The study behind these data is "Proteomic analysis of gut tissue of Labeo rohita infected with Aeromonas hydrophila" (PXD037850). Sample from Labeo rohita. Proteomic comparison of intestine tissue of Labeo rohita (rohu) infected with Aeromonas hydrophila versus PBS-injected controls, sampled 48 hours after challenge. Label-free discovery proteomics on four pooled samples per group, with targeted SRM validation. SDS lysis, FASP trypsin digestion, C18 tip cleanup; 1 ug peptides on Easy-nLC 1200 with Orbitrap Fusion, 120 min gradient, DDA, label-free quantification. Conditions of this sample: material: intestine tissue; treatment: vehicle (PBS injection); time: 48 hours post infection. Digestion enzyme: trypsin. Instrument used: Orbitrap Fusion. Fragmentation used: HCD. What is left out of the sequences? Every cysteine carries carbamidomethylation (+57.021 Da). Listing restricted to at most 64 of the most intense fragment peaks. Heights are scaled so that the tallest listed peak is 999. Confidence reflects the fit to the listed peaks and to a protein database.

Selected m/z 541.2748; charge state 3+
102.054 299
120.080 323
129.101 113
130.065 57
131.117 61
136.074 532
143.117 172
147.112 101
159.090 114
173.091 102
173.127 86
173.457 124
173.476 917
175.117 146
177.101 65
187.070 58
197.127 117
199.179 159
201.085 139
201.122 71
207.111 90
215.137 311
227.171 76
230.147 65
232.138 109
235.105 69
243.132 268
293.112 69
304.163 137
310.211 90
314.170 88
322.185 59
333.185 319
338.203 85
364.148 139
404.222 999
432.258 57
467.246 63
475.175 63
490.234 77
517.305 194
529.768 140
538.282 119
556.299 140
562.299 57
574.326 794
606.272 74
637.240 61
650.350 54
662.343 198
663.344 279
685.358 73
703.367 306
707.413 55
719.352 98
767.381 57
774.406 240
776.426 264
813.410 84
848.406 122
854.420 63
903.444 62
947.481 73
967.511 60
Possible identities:
1) ELIEAYEAEGIATGR	0.99
Chemical formula: C70H112N18O26
Theoretical neutral mass: 1620.7995 Da
Error: +1.9 ppm
Bond coverage: 11 of 14
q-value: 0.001
Observed mass: 1620.803 Da
Residues whose order the peaks leave open: E1-L2, I3-A5
Fragment ions: y1+ (175.117), y2+ (232.138), y3+ (333.185), y4+ (404.222), y5+ (517.305), y6+ (574.326), y7+ (703.367), y8+ (774.406), y9+ (903.444), b2+ (243.132), b5+ (556.299), b6+ (719.352), y7-H2O+ (685.358), b3-H2O+ (338.203), b4-H2O+ (467.246), b5-H2O+ (538.282), a1+ (102.054), a2+ (215.137), int. AT (173.091), int. EG (187.070), int. EA (201.085), int. AY-CO (207.111), int. AY (235.105), int. YE (293.112), int. IEA (314.170), int. EAY (364.148), immonium Y (136.074)